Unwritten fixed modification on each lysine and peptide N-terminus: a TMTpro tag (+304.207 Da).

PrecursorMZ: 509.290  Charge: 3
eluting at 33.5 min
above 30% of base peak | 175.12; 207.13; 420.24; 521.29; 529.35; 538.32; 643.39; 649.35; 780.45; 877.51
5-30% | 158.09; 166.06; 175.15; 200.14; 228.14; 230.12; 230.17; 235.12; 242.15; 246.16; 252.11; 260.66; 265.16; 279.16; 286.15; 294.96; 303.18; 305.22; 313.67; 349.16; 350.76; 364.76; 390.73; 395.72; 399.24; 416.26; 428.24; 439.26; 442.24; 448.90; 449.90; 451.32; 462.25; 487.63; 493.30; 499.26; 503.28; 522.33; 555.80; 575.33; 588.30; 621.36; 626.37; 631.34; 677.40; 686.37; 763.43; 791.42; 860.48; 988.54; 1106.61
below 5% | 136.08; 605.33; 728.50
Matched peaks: 175.12 y1+ +R, 303.18 y2+ +Q, 416.26 y3+ +L, 529.35 y4+ +I, 643.39 y5+ +N, 780.45 y6+ +H, 390.73 y6++, 877.51 y7+ +P, 439.26 y7++, 503.28 y8++ +Q, 1106.61 y9+ +T, 420.24 b1+ +D, 521.29 b2+ +T, 649.35 b3+ +Q, 442.24 b5++ +PH, 499.26 b6++ +N, 555.80 b7++ +I, 158.09 y1-NH3+, 286.15 y2-NH3+, 399.24 y3-NH3+, 626.37 y5-NH3+, 763.43 y6-NH3+, 860.48 y7-NH3+, 988.54 y8-NH3+, 631.34 b3-H2O+, 493.30 a2+, 621.36 a3+, 200.14 NI-CO internal, 207.13 PH-CO internal, 228.14 NI internal, 230.12 TQ internal, 235.12 PH internal, 242.15 LQ internal, 252.11 HN internal, 349.16 PHN internal, 462.25 PHNI internal, 575.33 PHNIL internal, 305.22 tag ion
Peptide call: DTQPHNILQR (prob. 0.99)
Modified residues: only the fixed ones | Elemental formula: C59[13C]7H109N19[15N]2O20 | Cleavages seen: 9 of 9 | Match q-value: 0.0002 | Protein match: Nuclear receptor-interacting protein 3 (Nrip3, Q9JJR9) | Position in protein: 57-66 | Observed mass: 1524.848 Da | Order not fixed by the main ion series: none

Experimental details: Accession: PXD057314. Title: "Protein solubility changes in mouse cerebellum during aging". This sample is of Mus musculus origin. Experimental condition: run type: fraction series; material: cerebellum; fraction: 54. Protease: trypsin. Recorded with HCD fragmentation (instrument: Orbitrap Exploris 480).